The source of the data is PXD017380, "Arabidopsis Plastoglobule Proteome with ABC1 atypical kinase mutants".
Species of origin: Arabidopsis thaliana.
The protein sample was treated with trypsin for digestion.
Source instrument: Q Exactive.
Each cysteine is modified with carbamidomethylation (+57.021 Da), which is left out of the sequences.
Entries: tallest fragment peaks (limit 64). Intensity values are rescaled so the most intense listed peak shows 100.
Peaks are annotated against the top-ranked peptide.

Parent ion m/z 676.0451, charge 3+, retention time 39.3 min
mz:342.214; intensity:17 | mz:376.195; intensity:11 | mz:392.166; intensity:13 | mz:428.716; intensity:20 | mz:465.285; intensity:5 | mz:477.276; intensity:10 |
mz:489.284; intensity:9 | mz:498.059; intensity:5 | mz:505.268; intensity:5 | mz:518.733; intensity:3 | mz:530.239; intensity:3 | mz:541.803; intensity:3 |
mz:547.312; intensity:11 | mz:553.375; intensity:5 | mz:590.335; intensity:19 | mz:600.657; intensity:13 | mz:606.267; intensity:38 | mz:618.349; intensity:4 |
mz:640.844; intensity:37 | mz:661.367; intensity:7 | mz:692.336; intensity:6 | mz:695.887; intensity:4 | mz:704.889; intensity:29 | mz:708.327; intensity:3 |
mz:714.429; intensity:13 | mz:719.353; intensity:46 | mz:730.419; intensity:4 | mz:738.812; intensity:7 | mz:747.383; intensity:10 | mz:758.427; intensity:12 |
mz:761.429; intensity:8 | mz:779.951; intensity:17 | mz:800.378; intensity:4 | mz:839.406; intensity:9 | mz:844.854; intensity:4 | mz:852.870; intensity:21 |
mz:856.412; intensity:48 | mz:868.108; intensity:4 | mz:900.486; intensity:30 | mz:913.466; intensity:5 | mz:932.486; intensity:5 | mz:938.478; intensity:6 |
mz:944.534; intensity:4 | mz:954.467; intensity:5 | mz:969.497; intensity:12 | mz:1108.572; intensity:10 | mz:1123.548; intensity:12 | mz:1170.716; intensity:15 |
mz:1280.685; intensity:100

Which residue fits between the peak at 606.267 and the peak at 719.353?
The match is leucine or isoleucine (L/I): gap 113.086, residue mass 113.084.

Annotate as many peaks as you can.
606.27 is y5; 719.35 is y6; 856.41 is y7; 428.72 is y7²⁺; 969.50 is y8; 541.80 is y9²⁺; 1280.69 is y11; 640.84 is y11²⁺; 704.89 is y12²⁺; 761.43 is y13²⁺; 900.49 is y15²⁺; 600.66 is y15³⁺; 505.27 is b4; 618.35 is b5; 944.53 is b8; 1170.72 is b10; 695.89 is y12-H2O²⁺; 477.28 is a4; 465.29 is int(TLIH)

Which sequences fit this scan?
1. LLDYIKPTLIHIMENGR | 0.99